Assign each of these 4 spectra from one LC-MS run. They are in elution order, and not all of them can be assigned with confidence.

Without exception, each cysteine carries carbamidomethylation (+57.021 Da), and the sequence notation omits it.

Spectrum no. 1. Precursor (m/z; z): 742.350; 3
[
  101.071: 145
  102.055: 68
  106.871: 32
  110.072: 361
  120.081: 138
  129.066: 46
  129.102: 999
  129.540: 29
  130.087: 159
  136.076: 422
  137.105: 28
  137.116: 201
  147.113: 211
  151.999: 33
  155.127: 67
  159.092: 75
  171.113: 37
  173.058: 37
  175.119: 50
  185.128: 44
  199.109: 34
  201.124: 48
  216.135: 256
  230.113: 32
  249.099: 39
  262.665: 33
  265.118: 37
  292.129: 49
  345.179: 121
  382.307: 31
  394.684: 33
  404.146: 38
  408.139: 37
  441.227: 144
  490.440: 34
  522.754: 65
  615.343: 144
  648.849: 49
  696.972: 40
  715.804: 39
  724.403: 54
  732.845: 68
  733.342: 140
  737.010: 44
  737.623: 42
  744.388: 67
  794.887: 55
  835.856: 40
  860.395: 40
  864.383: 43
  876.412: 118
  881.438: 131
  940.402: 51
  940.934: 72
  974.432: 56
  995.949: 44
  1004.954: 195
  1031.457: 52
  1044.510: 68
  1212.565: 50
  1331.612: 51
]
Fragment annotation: Imm-Q at 101.071, Imm-E at 102.055, Imm-H at 110.072, y1-H2O at 129.102, y1-NH3 at 130.087, Imm-Y at 136.076, y1 at 147.113, Imm-W at 159.092, b2-NH3 at 199.109, int(SL) at 201.124, b2 at 216.135, int(QT) at 230.113, int(YQ) at 292.129, b3 at 345.179, y8^2 at 441.227, y9^2 at 522.754, y6 at 615.343, y7 at 744.388, y8 at 881.438, y16-H2O^2 at 995.949, y16^2 at 1004.954, y9 at 1044.510, y10-H2O at 1212.565, y11 at 1331.612
Peptide candidates: {"SKEEYQQTWYHEGPNSLK via the M+1 peak": "85%"}

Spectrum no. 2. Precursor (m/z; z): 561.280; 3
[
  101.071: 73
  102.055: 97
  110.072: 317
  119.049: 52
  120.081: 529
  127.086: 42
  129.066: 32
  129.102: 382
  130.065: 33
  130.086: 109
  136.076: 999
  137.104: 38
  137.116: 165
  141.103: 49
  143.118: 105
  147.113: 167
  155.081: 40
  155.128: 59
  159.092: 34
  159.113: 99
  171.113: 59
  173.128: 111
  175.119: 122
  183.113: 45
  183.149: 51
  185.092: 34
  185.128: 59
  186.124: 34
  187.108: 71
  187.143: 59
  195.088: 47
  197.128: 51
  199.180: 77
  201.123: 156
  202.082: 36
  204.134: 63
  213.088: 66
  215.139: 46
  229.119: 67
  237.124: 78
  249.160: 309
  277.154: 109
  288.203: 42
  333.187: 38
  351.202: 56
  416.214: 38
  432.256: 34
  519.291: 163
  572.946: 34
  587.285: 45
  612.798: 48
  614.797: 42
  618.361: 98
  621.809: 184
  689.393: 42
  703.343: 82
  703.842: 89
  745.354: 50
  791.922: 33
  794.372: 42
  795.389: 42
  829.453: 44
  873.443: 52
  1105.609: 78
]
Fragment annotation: Imm-H at 110.072, Imm-F at 120.081, y1-H2O at 129.102, y1-NH3 at 130.086, Imm-Y at 136.076, y1 at 147.113, int(PN[Deamidated]-CO) at 185.092, y2-H2O at 186.124, y2-NH3 at 187.108, int(N[Deamidated]I-CO) at 201.123, y2 at 204.134, int(PN[Deamidated]) at 213.088, int(N[Deamidated]I) at 229.119, a2 at 249.160, b2 at 277.154, y3 at 351.202, y11-H2O^2 at 612.798, y11^2 at 621.809, y12^2 at 703.343, y12^2 isotope at 703.842
Peptide candidates: {"YLYPN[Deamidated]IDKDHAFGK": "90%"}

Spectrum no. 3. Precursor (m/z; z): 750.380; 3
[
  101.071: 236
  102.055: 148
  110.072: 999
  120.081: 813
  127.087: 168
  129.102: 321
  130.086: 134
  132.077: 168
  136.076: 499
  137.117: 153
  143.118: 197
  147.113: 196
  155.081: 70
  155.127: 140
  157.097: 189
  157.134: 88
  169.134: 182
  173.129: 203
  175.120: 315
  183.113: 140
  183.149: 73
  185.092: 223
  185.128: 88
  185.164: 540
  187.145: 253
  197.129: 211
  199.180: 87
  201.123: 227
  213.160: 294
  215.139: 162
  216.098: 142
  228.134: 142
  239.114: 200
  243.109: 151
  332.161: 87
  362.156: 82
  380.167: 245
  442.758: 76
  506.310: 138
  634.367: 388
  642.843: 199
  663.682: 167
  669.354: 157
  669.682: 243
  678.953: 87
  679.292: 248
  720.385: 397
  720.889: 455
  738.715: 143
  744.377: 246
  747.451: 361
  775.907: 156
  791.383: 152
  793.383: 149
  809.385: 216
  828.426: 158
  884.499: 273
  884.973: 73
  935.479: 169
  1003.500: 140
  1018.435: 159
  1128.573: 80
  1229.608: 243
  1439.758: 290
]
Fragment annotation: Imm-Q at 101.071, Imm-E at 102.055, Imm-H at 110.072, Imm-F at 120.081, int(AL-CO) at 157.134, int(LS-CO) at 173.129, y1 at 175.120, int(LS-H2O) at 183.113, int(AL) at 185.128, int(TL-CO) at 187.145, int(TL-H2O) at 197.129, int(LS) at 201.123, int(TL) at 215.139, int(HT) at 239.114, b2 at 243.109, b6-H2O^2 at 332.161, b3-H2O at 362.156, b3 at 380.167, y7^2 at 442.758, y4 at 506.310, y5 at 634.367, y17^3 at 669.682, y12^2 at 720.385, y12^2 isotope at 720.889, precursor-H2O^3 at 744.377, y6 at 747.451, y13-H2O^2 at 775.907, y14^2 at 828.426, y7 at 884.499, y15^2 at 884.973, y16^2 at 935.479, b9-NH3 at 1003.500, y9 at 1128.573, y10 at 1229.608, y12 at 1439.758
Peptide candidates: {"NQHTLSQ[Deamidated]PLTDEHLQALFR": "95%"}

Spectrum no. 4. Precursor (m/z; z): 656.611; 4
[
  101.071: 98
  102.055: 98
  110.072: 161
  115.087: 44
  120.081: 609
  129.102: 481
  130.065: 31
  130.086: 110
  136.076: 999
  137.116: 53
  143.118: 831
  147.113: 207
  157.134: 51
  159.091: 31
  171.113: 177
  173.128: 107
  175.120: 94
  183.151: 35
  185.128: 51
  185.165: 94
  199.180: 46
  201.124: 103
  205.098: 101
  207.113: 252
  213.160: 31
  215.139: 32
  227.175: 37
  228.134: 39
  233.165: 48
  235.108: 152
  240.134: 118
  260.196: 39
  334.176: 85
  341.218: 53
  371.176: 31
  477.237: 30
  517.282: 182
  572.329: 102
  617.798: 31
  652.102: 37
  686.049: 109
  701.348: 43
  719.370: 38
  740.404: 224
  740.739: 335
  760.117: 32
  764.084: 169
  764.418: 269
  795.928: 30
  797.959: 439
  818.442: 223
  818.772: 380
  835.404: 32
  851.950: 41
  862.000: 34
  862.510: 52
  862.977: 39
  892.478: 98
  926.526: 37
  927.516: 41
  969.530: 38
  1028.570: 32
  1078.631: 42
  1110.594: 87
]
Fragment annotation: Imm-Q at 101.071, Imm-E at 102.055, Imm-F at 120.081, y1-H2O at 129.102, y1-NH3 at 130.086, Imm-Y at 136.076, a2 at 143.118, y1 at 147.113, int(AI-CO) at 157.134, b2 at 171.113, int(AI) at 185.128, int(IL-CO) at 199.180, int(GF) at 205.098, int(YA-CO) at 207.113, int(IL) at 227.175, int(YA) at 235.108, y2 at 260.196, b3 at 334.176, int(LPC) at 371.176, y4 at 517.282, precursor-H2O^4 at 652.102, y18^3 at 686.049, y19^3 at 740.404, y19^3 isotope at 740.739, y20^3 at 764.084, y20^3 isotope at 764.418, y14^2 at 797.959, y21^3 at 818.442, y21^3 isotope at 818.772, y15^2 at 862.000, y16^2 at 926.526, y18^2 at 1028.570
Peptide candidates: {"GIYAYGFEKPSAIQQRAILPCIK": "45%", "GIYAYGFEKPSAIQQRAIIPCIK": "45%"}
These differ only by I and L, which have the same mass.

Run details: Source organism: Homo sapiens. The sample: material: formalin-fixed paraffin-embedded tumor tissue; clinical group: diffuse large B-cell lymphoma; mixed: patient tumor and super-SILAC cell line standard; extract: tryptic peptides, strong anion exchange fractionation. Digestion enzyme: trypsin. Precursors were fragmented using HCD.